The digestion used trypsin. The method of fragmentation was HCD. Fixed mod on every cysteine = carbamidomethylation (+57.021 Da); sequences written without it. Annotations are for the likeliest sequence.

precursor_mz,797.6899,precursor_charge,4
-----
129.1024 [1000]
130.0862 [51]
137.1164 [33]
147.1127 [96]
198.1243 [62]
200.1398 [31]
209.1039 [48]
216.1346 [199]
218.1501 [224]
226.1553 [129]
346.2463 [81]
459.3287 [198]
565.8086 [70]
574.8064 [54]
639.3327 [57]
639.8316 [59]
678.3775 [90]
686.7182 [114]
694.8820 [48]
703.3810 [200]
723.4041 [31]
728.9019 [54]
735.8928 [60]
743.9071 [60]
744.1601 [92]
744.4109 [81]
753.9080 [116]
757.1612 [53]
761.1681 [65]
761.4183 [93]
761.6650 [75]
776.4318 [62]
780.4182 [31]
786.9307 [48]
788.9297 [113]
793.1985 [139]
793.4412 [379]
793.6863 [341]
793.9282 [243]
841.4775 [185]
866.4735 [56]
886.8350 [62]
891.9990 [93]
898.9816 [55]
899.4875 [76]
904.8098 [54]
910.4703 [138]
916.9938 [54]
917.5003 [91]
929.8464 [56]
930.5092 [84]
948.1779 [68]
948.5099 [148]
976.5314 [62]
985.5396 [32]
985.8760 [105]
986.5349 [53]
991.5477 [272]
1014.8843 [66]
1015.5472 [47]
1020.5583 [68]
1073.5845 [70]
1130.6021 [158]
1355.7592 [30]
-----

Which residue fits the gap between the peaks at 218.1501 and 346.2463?
The residue mass of lysine (K) is 128.0950, which matches the gap of 128.0962.

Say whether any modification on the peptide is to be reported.
None.

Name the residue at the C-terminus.
It is lysine (K).

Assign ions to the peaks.
mz,ion
129.1024,y1-H2O
793.4412,precursor-NH3⁴⁺
793.6863,precursor-NH3⁴⁺ 13C
991.5477,y27³⁺
793.9282,b14-NH3²⁺
218.1501,y2
703.3810,b12²⁺
216.1346,b2
459.3287,y4
841.4775,y16²⁺
1130.6021,y11
948.5099,b26³⁺ 13C
793.1985,precursor-H2O⁴⁺
910.4703,b25³⁺
226.1553,PK internal
753.9080,b13²⁺
686.7182,b18³⁺
147.1127,y1
891.9990,y17²⁺
744.1601,y27⁴⁺ 13C
917.5003,b16²⁺ 13C
678.3775,y13²⁺
744.4109,y27⁴⁺ 13C2
346.2463,y3
1073.5845,y10
565.8086,y11²⁺
948.1779,b26³⁺
1020.5583,b9
198.1243,b2-H2O
976.5314,y9
886.8350,y24³⁺
743.9071,y27⁴⁺
639.8316,b11²⁺ 13C
639.3327,b11²⁺
929.8464,y25³⁺
866.4735,b15²⁺
574.8064,b10²⁺
728.9019,y14²⁺
916.9938,b16²⁺
130.0862,y1-NH3
723.4041,y20³⁺
200.1398,y2-H2O
1355.7592,y13

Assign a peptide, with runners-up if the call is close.
SKGQESFKKQEKTPKTPKGPSSVEDIKAK [confident]